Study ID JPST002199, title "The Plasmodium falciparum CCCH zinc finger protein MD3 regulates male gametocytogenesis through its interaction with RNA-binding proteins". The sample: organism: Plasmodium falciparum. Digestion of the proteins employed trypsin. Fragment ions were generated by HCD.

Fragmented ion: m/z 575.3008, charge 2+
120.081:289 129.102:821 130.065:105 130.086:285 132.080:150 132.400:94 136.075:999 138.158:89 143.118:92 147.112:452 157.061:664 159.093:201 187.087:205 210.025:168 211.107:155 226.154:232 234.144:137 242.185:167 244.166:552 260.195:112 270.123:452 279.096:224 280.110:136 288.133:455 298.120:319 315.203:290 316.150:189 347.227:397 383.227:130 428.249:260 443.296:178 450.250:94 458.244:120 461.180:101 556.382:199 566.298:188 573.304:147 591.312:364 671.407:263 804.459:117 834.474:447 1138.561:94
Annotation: 147.112: y1, 244.166: y2, 315.203: y3, 443.296: y4, 556.382: y5, 671.407: y6, 834.474: y7, 129.102: y1-H2O, 130.086: y1-NH3, 226.154: y2-H2O, 298.120: b2-H2O, 461.180: b3-H2O, 288.133: a2, 566.298: prec-H2O++, 242.185: LK internal, 279.096: YD internal, 428.249: DLKA internal, 136.075: Imm-Y, 159.093: Imm-W
Putative peptide: EWYDLKAPK
Est. probability: 99%
Mass error: +0.4 ppm | Explained intensity: 60% | Bonds covered: 7 of 8 | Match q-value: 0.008 | Precursor neutral mass: 1148.587 Da